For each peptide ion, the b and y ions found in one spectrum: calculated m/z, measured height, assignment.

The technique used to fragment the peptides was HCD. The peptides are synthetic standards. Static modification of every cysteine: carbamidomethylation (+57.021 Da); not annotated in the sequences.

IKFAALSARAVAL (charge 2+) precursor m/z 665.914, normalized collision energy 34
- (132.1019 200) (y1)
- (203.1390 300) (y2)
- (242.1863 1999) (b2)
- (389.2547 1400) (b3)
- (460.2918 200) (b4)
- (515.3138 200) (b10^2)
- (529.3456 300) (y5)
- (531.3289 500) (b5)
- (564.8480 100) (b11^2)
- (600.3828 800) (y6)
- (609.3719 1300) (y12^2)
- (644.4130 200) (b6)
- (687.4148 2600) (y7)
- (800.4988 2700) (y8)
- (871.5359 3601) (y9)
- (942.5731 4899) (y10)
- (1029.6204 100) (b10)
- (1089.6415 9999) (y11)
- (1128.6888 100) (b11)
- (1217.7365 200) (y12)

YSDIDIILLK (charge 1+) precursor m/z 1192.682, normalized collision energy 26
- (147.1128 200) (y1)
- (260.1969 600) (y2)
- (366.1296 500) (b3)
- (373.2809 2600) (y3)
- (479.2137 800) (b4)
- (486.3650 4299) (y4)
- (594.2406 2900) (b5)
- (599.4490 2700) (y5)
- (707.3246 7797) (b6)
- (714.4760 1300) (y6)
- (820.4087 9999) (b7)
- (827.5601 1800) (y7)
- (933.4928 9301) (b8)
- (942.5870 300) (y8)
- (1046.5768 3100) (b9)

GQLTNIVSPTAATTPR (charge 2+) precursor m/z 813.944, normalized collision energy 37
- (175.1190 400) (y1)
- (186.0873 6201) (b2)
- (272.1717 1700) (y2)
- (299.1714 1700) (b3)
- (373.2194 600) (y3)
- (400.2191 600) (b4)
- (407.7245 100) (y8^2)
- (474.2671 600) (y4)
- (514.2620 300) (b5)
- (545.3042 700) (y5)
- (616.3413 600) (y6)
- (627.3461 600) (b6)
- (717.3890 300) (y7)
- (726.4145 100) (b7)
- (813.4465 200) (b8)
- (814.4418 5497) (y8)
- (901.4738 8598) (y9)
- (1000.5422 9999) (y10)
- (1113.6262 1999) (y11)
- (1227.6692 2300) (y12)
- (1328.7168 1500) (y13)
- (1441.8009 300) (y14)

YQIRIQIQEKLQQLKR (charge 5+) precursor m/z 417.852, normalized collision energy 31
- (175.1190 9999) (y1)
- (208.6526 600) (y3^2)
- (272.6819 200) (y4^2)
- (281.1608 400) (b4^2)
- (292.1292 3401) (b2)
- (303.2139 7997) (y2)
- (305.2029 600) (y7^3)
- (336.7112 1200) (y5^2)
- (390.9033 600) (y9^3)
- (393.2532 5600) (y6^2)
- (401.7321 1000) (b6^2)
- (416.2980 6401) (y3)
- (428.5980 1000) (y10^3)
- (457.3007 7797) (y7^2)
- (521.8220 8798) (y8^2)
- (544.3566 6601) (y4)
- (561.0126 3000) (y13^3)
- (585.8513 5600) (y9^2)
- (598.7073 1999) (y14^3)
- (642.3933 3200) (y10^2)
- (672.4152 6201) (y5)
- (706.4226 200) (y11^2)
- (785.4992 5000) (y6)
- (802.4570 600) (b6)
- (913.5942 1200) (y7)
- (1042.6367 800) (y8)

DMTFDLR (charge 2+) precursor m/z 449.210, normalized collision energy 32
- (175.1190 1300) (y1)
- (247.0747 1400) (b2)
- (275.6528 200) (y4^2)
- (288.2030 9999) (y2)
- (326.1767 100) (y5^2)
- (348.1224 300) (b3)
- (403.2299 1999) (y3)
- (550.2984 2300) (y4)
- (651.3461 6498) (y5)

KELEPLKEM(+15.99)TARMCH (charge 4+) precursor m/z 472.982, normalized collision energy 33
- (156.0768 9999) (y1)
- (258.1448 698) (b2)
- (316.1074 581) (y2)
- (337.6467 349) (y5^2)
- (371.2289 698) (b3)
- (388.1705 814) (y6^2)
- (393.8404 465) (y9^3)
- (447.1479 349) (y3)
- (461.6882 465) (y7^2)
- (463.8860 2558) (y11^3)
- (500.2715 1977) (b4)
- (526.2095 1395) (y8^2)
- (587.6091 581) (y14^3)
- (590.2570 3024) (y9^2)
- (597.3243 698) (b5)
- (603.2490 233) (y4)
- (646.7991 814) (y10^2)
- (674.2861 698) (y5)
- (695.3254 1977) (y11^2)
- (710.4083 349) (b6)
- (759.8467 233) (y12^2)
- (775.3338 581) (y6)
- (922.3692 116) (y7)
- (1051.4117 349) (y8)

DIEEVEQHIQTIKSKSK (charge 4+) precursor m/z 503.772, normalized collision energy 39
- (147.1128 8998) (y1)
- (229.1183 9999) (b2)
- (234.1448 7001) (y2)
- (358.1609 1999) (b3)
- (362.2398 1999) (y3)
- (449.2718 7997) (y4)
- (516.8242 1000) (y9^2)
- (577.3668 7001) (y5)
- (585.3537 7001) (y10^2)
- (690.4509 1999) (y6)
- (713.9042 5000) (y12^2)
- (763.4385 3999) (y13^2)
- (791.4985 5000) (y7)
- (919.5571 5000) (y8)
- (1032.6411 3000) (y9)

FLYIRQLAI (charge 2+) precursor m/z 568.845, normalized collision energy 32
- (132.1019 1000) (y1)
- (203.1390 1000) (y2)
- (261.1598 2099) (b2)
- (411.2371 300) (b6^2)
- (424.2231 400) (b3)
- (600.3828 1300) (y5)
- (693.4083 400) (b5)
- (713.4669 2099) (y6)
- (821.4669 1100) (b6)
- (876.5302 9999) (y7)
- (934.5509 1100) (b7)
- (989.6143 1200) (y8)
- (1005.5880 1400) (b8)

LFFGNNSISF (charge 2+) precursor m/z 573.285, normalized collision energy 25
- (166.0863 6801) (y1)
- (253.1183 9999) (y2)
- (261.1598 1500) (b2)
- (693.3355 300) (b6)
- (780.3675 1600) (b7)
- (885.4101 300) (y8)
- (893.4516 800) (b8)
- (980.4836 900) (b9)

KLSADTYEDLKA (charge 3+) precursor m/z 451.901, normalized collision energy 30
- (218.1499 5598) (y2)
- (242.1863 3066) (b2)
- (258.1448 267) (b5^2)
- (288.1554 133) (y5^2)
- (308.6687 400) (b6^2)
- (329.2183 533) (b3)
- (331.2340 4267) (y3)
- (369.6871 933) (y6^2)
- (400.2554 1466) (b4)
- (420.2109 133) (y7^2)
- (446.2609 5598) (y4)
- (515.2824 5598) (b5)
- (575.3035 9999) (y5)
- (616.3301 8664) (b6)
- (738.3668 2134) (y6)
- (779.3934 1733) (b7)
- (839.4146 133) (y7)
- (908.4360 133) (b8)
- (1023.4630 267) (b9)

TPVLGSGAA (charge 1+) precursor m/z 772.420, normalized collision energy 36
- (161.0921 500) (y2)
- (199.1077 4899) (b2)
- (218.1135 300) (y3)
- (298.1761 9999) (b3)
- (305.1456 500) (y4)
- (362.1670 400) (y5)
- (411.2602 1899) (b4)
- (468.2816 800) (b5)
- (475.2511 900) (y6)
- (555.3137 200) (b6)
- (612.3351 200) (b7)
- (671.3723 400) (y8)
- (683.3723 200) (b8)